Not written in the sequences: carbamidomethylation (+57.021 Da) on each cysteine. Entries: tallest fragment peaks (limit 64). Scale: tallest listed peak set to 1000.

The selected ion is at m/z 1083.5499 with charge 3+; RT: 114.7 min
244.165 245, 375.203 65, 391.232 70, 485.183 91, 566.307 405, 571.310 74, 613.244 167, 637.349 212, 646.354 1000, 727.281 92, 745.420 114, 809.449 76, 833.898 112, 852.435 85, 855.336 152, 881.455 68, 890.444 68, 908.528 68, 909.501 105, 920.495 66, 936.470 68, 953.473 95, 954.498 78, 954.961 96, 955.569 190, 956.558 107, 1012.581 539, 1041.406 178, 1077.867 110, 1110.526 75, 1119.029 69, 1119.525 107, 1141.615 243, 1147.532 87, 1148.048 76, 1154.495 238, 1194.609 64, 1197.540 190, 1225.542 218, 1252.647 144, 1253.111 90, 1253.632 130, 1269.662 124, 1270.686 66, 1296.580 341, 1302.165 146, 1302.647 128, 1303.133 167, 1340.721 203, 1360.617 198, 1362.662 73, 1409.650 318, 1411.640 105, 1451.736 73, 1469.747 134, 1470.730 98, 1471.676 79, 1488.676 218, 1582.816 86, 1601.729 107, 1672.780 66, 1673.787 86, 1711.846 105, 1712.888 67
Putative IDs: {"DTMHQNQWLAAIKELEAQEGPIVPGTFPK": 0.99}
Calculated monoisotopic mass: 3247.6336 Da; Error: -1.8 ppm; Organism: Bacillus atrophaeus; Neutral mass: 3247.628 Da; Order not fixed by the main ion series: D1-H4, K13-E14, P21-I22, P24-T26, P28-K29
Ions assigned: [(244.165, "y2"), (391.232, "y3"), (485.183, "b4"), (571.310, "y11^2"), (613.244, "b5"), (646.354, "y6"), (727.281, "b6"), (745.420, "y7"), (833.898, "b14^2"), (855.336, "b7"), (881.455, "b15-H2O^2"), (890.444, "b15^2"), (920.495, "y17^2"), (954.961, "b16^2"), (955.569, "y9"), (1012.581, "y10"), (1041.406, "b8"), (1077.867, "parent-NH3^3"), (1110.526, "b19-NH3^2"), (1119.029, "b19^2"), (1119.525, "b19^2 13C"), (1141.615, "y11"), (1147.532, "b20^2"), (1154.495, "b9"), (1197.540, "a10"), (1225.542, "b10"), (1252.647, "y12-NH3"), (1269.662, "y12"), (1296.580, "b11"), (1302.165, "b23^2"), (1340.721, "y13"), (1409.650, "b12"), (1451.736, "y14-H2O"), (1469.747, "y14")]

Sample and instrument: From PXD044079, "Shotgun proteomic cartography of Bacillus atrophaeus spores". Taxon: Bacillus atrophaeus ATCC 9372. The sample: strain: ATCC 9372; material: spores; extract: SDS-PAGE single band, trypsin digest. Digestion enzyme: trypsin. Instrument = Q Exactive HF.